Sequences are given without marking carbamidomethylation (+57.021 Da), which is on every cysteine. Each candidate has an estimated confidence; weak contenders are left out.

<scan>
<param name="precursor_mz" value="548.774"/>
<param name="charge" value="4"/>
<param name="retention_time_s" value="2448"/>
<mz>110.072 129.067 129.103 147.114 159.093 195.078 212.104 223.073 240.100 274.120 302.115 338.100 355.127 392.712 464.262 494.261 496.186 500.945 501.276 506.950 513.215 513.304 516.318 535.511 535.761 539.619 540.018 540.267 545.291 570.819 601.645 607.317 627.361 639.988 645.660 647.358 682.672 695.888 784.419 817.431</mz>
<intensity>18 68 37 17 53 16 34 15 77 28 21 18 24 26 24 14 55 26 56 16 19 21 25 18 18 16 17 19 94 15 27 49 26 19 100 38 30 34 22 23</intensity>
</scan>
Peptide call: EQDWDQHLDKLHMLQQK - 99%
Theoretical neutral mass: 2191.0480 Da; Bond coverage: 12 of 16; Protein: Transient receptor potential cation channel subfamily V member 5 (TRPV5, Q9NQA5); Protein's organism: Homo sapiens; Precursor neutral mass: 2191.067 Da
Peaks accounted for: y15+++ (645.660) | y13+++ (545.291) | b2-H2O (240.100) | W immonium (159.093) | y14+++ (607.317) | y5 (647.358) | y1-H2O (129.103) | y11++ (695.888) | internal DW-CO (274.120) | y6++ (392.712) | y10++ (627.361) | y4 (516.318) | b3-H2O (355.127) | y11+++ (464.262) | y13++ (817.431) | y6 (784.419) | internal DW (302.115) | y8++ (513.304) | H immonium (110.072) | y1 (147.114) | y12+++ (506.950) | y9++ (570.819)

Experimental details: Taxon: Homo sapiens. Protease used: trypsin. Spectra were acquired by HCD fragmentation.